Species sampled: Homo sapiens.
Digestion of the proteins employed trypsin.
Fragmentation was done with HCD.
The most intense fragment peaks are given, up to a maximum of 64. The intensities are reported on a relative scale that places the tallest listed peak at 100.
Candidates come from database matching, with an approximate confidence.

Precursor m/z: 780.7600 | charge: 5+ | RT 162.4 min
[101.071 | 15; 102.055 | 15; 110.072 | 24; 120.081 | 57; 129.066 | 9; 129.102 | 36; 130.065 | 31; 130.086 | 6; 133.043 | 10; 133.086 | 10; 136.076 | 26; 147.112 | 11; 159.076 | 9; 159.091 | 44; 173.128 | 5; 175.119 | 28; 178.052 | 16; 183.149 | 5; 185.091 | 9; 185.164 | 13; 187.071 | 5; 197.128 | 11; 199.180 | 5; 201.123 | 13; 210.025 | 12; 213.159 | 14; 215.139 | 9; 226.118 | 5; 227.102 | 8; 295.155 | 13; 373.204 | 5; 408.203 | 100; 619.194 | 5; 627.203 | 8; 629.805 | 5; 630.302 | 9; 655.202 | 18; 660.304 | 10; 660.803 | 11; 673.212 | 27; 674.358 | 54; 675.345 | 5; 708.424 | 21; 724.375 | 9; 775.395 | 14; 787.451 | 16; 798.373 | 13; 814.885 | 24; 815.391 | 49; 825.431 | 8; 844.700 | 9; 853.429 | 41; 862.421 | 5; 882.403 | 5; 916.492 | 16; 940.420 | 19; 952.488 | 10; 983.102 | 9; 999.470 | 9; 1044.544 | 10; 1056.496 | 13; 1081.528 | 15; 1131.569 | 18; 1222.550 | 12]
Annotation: y1 +R (175.119) | y4(2+) +ERE (295.155) | y6 +PE (815.391) | y6(2+) (408.203) | y10(2+) (629.805) | y13(2+) +PSW (814.885) | y20(3+) (844.700) | y22(3+) +WT (940.420) | b6 (724.375) | b7 +E (853.429) | b8 +V (952.488) | b9 +E (1081.528) | b16(2+) (999.470) | b17(2+) +N (1056.496) | y6-NH3 (798.373) | a7 (825.431) | imm E (102.055) | imm C(cam) (133.043) | imm W (159.091)
Sequence: IRNPWGEVEWTGRWN[Deamidated]DNC[Carbamidomethyl]PSWNTIDPEERER
Probability: 55%
Next best: IRNPWGEVEWTGRWNDNC[Carbamidomethyl]PSWNTIDPEERER at M+1, probability 20%; IRNPWGEVEWTGRWNDN[Deamidated]C[Carbamidomethyl]PSWNTIDPEERER, probability 15%
Measured neutral mass: 3898.764 Da